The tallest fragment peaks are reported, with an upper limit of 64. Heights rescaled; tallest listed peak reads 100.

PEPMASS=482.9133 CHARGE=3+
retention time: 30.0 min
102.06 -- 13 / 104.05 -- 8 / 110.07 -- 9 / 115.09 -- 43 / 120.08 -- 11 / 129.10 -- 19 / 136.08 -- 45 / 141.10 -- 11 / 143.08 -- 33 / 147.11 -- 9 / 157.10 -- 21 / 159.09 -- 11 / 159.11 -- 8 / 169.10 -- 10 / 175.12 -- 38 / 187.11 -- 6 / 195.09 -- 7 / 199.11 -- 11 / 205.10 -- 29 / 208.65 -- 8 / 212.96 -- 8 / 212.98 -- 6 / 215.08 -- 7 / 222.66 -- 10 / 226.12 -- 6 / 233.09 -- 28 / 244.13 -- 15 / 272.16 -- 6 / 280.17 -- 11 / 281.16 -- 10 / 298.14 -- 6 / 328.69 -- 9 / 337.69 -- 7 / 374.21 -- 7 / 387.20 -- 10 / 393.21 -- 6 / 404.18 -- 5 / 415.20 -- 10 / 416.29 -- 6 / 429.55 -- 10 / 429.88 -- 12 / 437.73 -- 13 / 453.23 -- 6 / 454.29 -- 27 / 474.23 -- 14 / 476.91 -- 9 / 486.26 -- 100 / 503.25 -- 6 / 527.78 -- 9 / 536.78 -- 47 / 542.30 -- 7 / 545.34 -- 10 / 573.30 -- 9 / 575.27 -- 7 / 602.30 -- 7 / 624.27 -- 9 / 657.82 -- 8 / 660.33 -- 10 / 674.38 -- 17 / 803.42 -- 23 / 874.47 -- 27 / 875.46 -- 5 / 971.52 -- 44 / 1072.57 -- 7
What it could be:
1. AATMTPAEEELKR | almost certain, 99%
Molecular formula: C60H103N17O22S | Theoretical neutral mass: 1445.7184 Da | Share of listed intensity explained: 62% | Backbone bonds with an ion: 10 of 12 | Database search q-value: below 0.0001 | Species: Bos taurus | Observed mass: 1445.718 Da | Stretches of unproven order: L11-K12
Assigned peaks:
102.06 -- 13 imm. E / 104.05 -- 8 imm. M / 110.07 -- 9 unassigned / 115.09 -- 43 a2 / 120.08 -- 11 unassigned / 129.10 -- 19 unassigned / 136.08 -- 45 unassigned / 141.10 -- 11 int PA-CO / 143.08 -- 33 b2 / 147.11 -- 9 unassigned / 157.10 -- 21 unassigned / 159.09 -- 11 unassigned / 159.11 -- 8 unassigned / 169.10 -- 10 int PA / 175.12 -- 38 y1 / 187.11 -- 6 unassigned / 195.09 -- 7 unassigned / 199.11 -- 11 int TP / 205.10 -- 29 int TM-CO / 208.65 -- 8 y3^2 / 212.96 -- 8 unassigned / 212.98 -- 6 unassigned / 215.08 -- 7 int TM-H2O / 222.66 -- 10 unassigned / 226.12 -- 6 b3-H2O / 233.09 -- 28 int TM / 244.13 -- 15 b3 / 272.16 -- 6 unassigned / 280.17 -- 11 unassigned / 281.16 -- 10 unassigned / 298.14 -- 6 unassigned / 328.69 -- 9 y5-H2O^2 / 337.69 -- 7 y5^2 / 374.21 -- 7 unassigned / 387.20 -- 10 unassigned / 393.21 -- 6 y6-H2O^2 / 404.18 -- 5 unassigned / 415.20 -- 10 unassigned / 416.29 -- 6 y3 / 429.55 -- 10 unassigned / 429.88 -- 12 unassigned / 437.73 -- 13 y7^2 / 453.23 -- 6 unassigned / 454.29 -- 27 unassigned / 474.23 -- 14 unassigned / 476.91 -- 9 prec-H2O^3 / 486.26 -- 100 y8^2 / 503.25 -- 6 unassigned / 527.78 -- 9 y9-H2O^2 / 536.78 -- 47 y9^2 / 542.30 -- 7 unassigned / 545.34 -- 10 y4 / 573.30 -- 9 unassigned / 575.27 -- 7 unassigned / 602.30 -- 7 y10^2 / 624.27 -- 9 unassigned / 657.82 -- 8 unassigned / 660.33 -- 10 unassigned / 674.38 -- 17 y5 / 803.42 -- 23 y6 / 874.47 -- 27 y7 / 875.46 -- 5 unassigned / 971.52 -- 44 y8 / 1072.57 -- 7 y9

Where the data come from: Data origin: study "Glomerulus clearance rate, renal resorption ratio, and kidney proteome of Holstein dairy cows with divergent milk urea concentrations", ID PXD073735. The sample analysed here came from Bos taurus. Experimental condition: strain: German Holstein; material: kidney cortex and medulla; medium: total mixed ration, 15% crude protein. Digestion protease: trypsin. The mass spectrometer used for acquisition was Q Exactive HF.